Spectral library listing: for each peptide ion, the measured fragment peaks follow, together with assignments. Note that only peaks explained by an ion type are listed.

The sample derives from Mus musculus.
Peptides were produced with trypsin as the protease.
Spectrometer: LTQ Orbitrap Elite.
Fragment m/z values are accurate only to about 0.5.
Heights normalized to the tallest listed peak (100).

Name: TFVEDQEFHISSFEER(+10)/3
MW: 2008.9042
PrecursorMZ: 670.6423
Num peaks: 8
221.07 6 a2
249.13 5 b2
588.21 6 y14(3+)
710.09 4 y11(2+)
764.49 3 y6
767.30 9 y12(2+)
832.16 30 y13(2+)
881.53 100 y14(2+)
Confidence: firm, 99%

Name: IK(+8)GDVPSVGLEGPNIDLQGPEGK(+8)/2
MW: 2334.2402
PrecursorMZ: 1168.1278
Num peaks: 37
422.22 9 b4
495.25 23 y5
521.39 10 b5
606.37 7 y6-NH3
736.38 56 y7
737.47 20 y7 M+1
786.57 11 b8-H2O
804.49 28 b8
805.52 10 b8 M+1
851.50 37 y8
861.55 7 b9
908.27 46 y18(2+)
956.60 8 b10-H2O
957.66 18 b10-NH3 or y19(2+)
1062.75 16 b21(2+)
1103.58 45 b11
1111.95 25 y22(2+)
1232.64 82 y12
1233.79 32 y12 M+1
1343.77 15 a14 or y13-H2O
1353.78 7 b14-H2O
1361.81 39 y13
1362.63 22 y13 M+1
1474.90 13 y14
1475.83 9 y14 M+1
1484.92 22 b15
1531.81 82 y15
1532.88 66 y15 M+1
1600.03 33 b16
1600.90 37 b16 M+1
1630.93 20 y16
1717.99 8 y17
1797.98 17 y18-NH3
1814.89 96 y18
1815.92 100 y18 M+1
1841.02 32 b18
1842.09 18 b18 M+1
Confidence: firm, 99%